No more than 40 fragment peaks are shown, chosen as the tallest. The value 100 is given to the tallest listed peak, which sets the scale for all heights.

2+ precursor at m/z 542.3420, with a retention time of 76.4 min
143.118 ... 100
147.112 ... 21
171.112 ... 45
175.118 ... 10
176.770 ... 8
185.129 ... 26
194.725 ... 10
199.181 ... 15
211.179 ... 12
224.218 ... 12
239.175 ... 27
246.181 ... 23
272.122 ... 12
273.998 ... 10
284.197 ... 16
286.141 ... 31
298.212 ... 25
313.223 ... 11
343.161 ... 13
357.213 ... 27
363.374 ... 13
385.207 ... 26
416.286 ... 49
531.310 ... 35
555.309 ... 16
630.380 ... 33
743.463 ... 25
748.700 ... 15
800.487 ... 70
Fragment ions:
y1	147.112
y2	246.181
y4	416.286
y5	531.310
y6	630.380
y7	743.463
y8	800.487
b2	171.112
b3	284.197
a2	143.118
int. VDG	272.122
int. DGL	286.141
int. GLVD	385.207
Possible peptides:
  GLLGLVDGLVK: high, 99%
Mods: none
Calculated mass: 1082.6699 Da
Precursor mass error: -0.5 ppm
Cleavages seen: 8 of 10
Protein: Uncharacterized protein (MMYC01_201829, A0A175WDJ7)
Specificity: one end was not made by the enzyme
Order not shown by the fragments: G1-L2, G8-L9

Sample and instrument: The biological material was derived from Madurella mycetomatis. Experimental condition: strain: MM55; material: mycelia; treatment: iron limitation; time: 7 days; medium: iron-deplete yeast nitrogen base with glucose and glutamine, pH 6.5; extract: SDS lysate, FASP tryptic digest. Peptides were produced with trypsin as the protease. Fragmentation: HCD; instrument: Q Exactive.